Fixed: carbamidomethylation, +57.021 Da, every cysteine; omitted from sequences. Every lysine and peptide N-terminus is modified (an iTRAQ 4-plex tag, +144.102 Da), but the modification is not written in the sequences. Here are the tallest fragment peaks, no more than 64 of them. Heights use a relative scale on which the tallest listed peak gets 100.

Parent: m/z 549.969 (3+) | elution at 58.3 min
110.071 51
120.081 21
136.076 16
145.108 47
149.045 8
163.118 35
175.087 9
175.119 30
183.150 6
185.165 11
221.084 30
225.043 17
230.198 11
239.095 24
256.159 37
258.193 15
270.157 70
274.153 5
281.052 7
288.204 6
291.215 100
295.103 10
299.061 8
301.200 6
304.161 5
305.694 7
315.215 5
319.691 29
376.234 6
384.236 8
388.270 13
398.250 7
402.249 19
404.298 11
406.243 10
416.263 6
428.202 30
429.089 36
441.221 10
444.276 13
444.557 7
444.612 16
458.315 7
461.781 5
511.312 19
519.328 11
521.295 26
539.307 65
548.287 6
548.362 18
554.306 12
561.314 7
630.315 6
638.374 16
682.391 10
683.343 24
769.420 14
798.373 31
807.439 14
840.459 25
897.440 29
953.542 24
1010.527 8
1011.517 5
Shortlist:
#1 GISHVIVDEIHER | confident, 99%
Modified residues: only the fixed ones
Formula: C69[13C]3H118N21[15N]O22
Bond coverage: 11 of 12
Protein: ATP-dependent RNA helicase A (DHX9, Q08211)
Residues: 504-516
Species: Homo sapiens
Measured neutral mass: 1646.885 Da
Residues the ladder does not order: G1-I2
What each peak is: 110.071 -> imm(H); 145.108 -> whole tag; 175.119 -> y1; 270.157 -> b4++; 304.161 -> y2; 315.215 -> b2; 319.691 -> b5++; 376.234 -> b6++; 384.236 -> b3-H2O; 402.249 -> b3; 441.221 -> y3; 511.312 -> a4; 521.295 -> b4-H2O; 539.307 -> b4; 554.306 -> y4; 638.374 -> b5; 683.343 -> y5; 798.373 -> y6; 897.440 -> y7; 1010.527 -> y8; 1011.517 -> y8 isotope
Probable second peptide in the scan: LASYLDK, 2+, precursor 549.33. Ions: 291.215 -> y1; 406.243 -> y2; 416.263 -> b3; 519.328 -> y3; 682.391 -> y4; 769.420 -> y5; 807.439 -> b6; 840.459 -> y6

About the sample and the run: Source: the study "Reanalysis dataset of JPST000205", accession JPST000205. Sample origin: Homo sapiens. Sample details: strain: HCT116; material: cells; health: colorectal cancer; itraq mix: metastatic clone (116, 117) vs non-metastatic parent clone (114, 115). For digestion, trypsin was used. Instrument = LTQ Orbitrap Velos.